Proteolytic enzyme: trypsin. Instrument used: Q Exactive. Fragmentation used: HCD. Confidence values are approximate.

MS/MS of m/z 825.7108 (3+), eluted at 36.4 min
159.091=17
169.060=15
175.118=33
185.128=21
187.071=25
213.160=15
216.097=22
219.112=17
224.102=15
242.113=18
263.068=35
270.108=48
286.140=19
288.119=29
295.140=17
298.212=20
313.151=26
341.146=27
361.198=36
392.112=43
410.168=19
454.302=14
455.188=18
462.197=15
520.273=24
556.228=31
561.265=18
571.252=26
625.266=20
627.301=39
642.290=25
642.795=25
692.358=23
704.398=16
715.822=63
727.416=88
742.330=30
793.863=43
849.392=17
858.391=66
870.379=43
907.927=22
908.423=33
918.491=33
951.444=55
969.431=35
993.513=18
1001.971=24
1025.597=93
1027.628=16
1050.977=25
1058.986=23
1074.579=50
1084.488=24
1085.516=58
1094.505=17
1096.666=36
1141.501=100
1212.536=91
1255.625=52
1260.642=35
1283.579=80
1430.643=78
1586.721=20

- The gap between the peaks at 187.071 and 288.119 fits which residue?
  The interval measures 101.048 and matches threonine (T), residue mass 101.048.

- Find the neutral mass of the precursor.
  2474.111 Da; that is (m/z − 1.00728) times 3.

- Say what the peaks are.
  159.09: imm W
169.06: b_2-H2O
175.12: y_1
187.07: b_2
216.10: internal NT
219.11: internal FA
270.11: b_3-H2O
286.14: internal VEG
288.12: b_3
341.15: b_4-H2O
361.20: y_2
455.19: b_5-H2O
556.23: b_6-H2O
571.25: y_9^2
627.30: y_4
642.29: y_11^2
642.80: y_11^2 13C
715.82: y_12^2
742.33: y_5
793.86: y_14^2
849.39: y_15-H2O^2
858.39: y_15^2
870.38: y_6
907.93: y_16^2
908.42: y_16^2 13C
951.44: y_17^2
1001.97: y_18^2
1058.99: y_19^2
1084.49: y_8
1085.52: y_20-H2O^2
1094.51: y_20^2
1141.50: y_9
1212.54: y_10
1283.58: y_11
1430.64: y_12
1586.72: y_14

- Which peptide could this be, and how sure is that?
  EGTANTSVEGVFAAGDVQDHEWR
Confidence: 99%
Next best: none close

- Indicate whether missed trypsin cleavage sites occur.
  Missed sites: 0.

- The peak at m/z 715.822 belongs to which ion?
  The ion observed at m/z 715.822 is y_12^2. It represents the last 12 residues (FAAGDVQDHEWR), charge 2+.

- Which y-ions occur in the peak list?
  y1, y2, y4, y5, y6, y8, y9, y10, y11, y12, y14, y15, y16, y17, y18, y19 and y20.

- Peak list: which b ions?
  b2 and b3.